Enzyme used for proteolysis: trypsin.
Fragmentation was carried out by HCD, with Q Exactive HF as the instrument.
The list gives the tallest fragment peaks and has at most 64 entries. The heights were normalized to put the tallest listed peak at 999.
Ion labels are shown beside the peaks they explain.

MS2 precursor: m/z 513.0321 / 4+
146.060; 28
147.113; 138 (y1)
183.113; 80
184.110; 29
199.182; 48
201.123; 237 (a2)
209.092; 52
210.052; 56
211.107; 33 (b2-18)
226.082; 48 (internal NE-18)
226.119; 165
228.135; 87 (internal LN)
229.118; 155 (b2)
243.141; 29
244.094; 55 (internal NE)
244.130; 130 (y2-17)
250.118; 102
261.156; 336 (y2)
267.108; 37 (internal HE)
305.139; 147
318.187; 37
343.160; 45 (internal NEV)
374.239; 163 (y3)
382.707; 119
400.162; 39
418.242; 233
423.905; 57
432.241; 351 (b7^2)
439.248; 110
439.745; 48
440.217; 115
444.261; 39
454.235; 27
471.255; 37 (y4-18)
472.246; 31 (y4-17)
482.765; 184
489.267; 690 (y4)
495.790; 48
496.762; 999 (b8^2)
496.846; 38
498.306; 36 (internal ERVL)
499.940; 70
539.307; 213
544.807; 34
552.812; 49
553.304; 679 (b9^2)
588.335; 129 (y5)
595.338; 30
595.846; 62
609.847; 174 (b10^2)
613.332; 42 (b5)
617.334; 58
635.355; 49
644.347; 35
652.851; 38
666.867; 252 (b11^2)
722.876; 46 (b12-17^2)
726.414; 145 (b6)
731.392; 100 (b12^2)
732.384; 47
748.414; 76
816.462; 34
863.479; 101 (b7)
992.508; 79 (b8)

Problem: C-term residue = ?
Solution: Lysine, written K.

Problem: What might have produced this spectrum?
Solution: IDERVLHELLNEVDLNK
Conf.: high, 99%

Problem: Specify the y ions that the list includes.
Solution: y1, y2, y3, y4 and y5.